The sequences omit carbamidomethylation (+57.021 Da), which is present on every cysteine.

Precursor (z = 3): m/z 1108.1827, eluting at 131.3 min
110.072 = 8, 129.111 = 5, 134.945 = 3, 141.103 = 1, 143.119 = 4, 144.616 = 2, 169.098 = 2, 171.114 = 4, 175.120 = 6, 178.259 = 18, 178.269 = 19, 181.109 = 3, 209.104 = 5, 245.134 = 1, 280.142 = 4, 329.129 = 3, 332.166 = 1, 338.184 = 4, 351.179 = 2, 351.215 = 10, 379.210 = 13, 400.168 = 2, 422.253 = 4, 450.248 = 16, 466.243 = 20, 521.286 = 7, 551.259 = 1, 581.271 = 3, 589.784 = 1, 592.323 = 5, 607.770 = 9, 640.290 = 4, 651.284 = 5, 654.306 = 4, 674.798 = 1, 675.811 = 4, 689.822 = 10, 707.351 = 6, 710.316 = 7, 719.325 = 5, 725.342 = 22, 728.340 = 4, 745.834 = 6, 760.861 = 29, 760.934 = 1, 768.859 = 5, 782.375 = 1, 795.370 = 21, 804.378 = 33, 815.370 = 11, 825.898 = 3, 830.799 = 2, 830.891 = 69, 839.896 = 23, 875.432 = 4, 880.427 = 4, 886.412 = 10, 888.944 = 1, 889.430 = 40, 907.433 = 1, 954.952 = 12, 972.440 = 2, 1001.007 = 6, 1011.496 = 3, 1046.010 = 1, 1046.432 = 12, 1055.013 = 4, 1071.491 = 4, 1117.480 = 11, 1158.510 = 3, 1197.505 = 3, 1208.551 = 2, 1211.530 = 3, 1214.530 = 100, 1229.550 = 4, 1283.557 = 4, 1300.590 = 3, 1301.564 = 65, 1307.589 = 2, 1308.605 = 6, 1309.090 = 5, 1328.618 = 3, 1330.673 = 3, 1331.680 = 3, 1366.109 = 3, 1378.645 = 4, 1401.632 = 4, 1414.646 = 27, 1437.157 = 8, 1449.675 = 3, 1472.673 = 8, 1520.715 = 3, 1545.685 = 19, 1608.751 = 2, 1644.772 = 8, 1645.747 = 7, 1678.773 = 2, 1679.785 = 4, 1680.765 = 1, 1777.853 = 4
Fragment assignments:
- 110.072: imm. H
- 141.103: internal PA-CO
- 143.119: a2
- 169.098: internal PA
- 171.114: b2
- 175.120: y1
- 181.109: internal AH-CO
- 209.104: internal AH
- 245.134: internal ML
- 280.142: internal AHA
- 329.129: internal PAC
- 332.166: internal MLS
- 338.184: y2
- 351.179: internal AHAA
- 351.215: a4
- 379.210: b4
- 400.168: internal PACA
- 422.253: a5
- 450.248: b5
- 466.243: y3
- 521.286: b6
- 581.271: y4
- 589.784: b12++
- 592.323: b7
- 607.770: y10++
- 651.284: y11++
- 654.306: b13++
- 689.822: b14++
- 707.351: b8
- 725.342: b15++
- 728.340: y5
- 760.861: b16++
- 795.370: b17-H2O++
- 804.378: b17++
- 815.370: y6
- 830.891: b18-H2O++
- 839.896: b18++
- 880.427: b19-H2O++
- 886.412: y7
- 889.430: b19++
- 907.433: b10
- 954.952: b20++
- 1011.496: b21++
- 1046.010: b22-H2O++
- 1046.432: y8
- 1055.013: b22++
- 1117.480: y9
- 1197.505: y10-NH3
- 1208.551: y22++
- 1214.530: y10
- 1283.557: y11-H2O
- 1301.564: y11
- 1308.605: y24++
- 1366.109: y25++
- 1378.645: b14
- 1401.632: y26++
- 1414.646: y12
- 1437.157: y27++
- 1449.675: b15
- 1472.673: y28++
- 1520.715: b16
- 1545.685: y13
- 1644.772: y14
- 1678.773: b18
- 1679.785: b18 isotope
- 1777.853: b19
Leading candidate: AVAHAAADAERDEAAASAVMLSPACASFDQYR, 99%
Modifications: only the fixed ones
Formula: C139H216N42O49S2
Calculated monoisotopic mass: 3321.5143 Da
Error: +3.6 ppm
Cleavages seen: 27 of 31

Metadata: Sampled organism(s): Rhizobium etli CFN 42. Recorded for this sample: strain: CFN42; material: bacteroids from root nodules; setting: symbiosis with Phaseolus vulgaris; time: 18 days post-inoculation. Proteins were proteolysed with trypsin. Note that the data were acquired on LTQ with HCD fragmentation.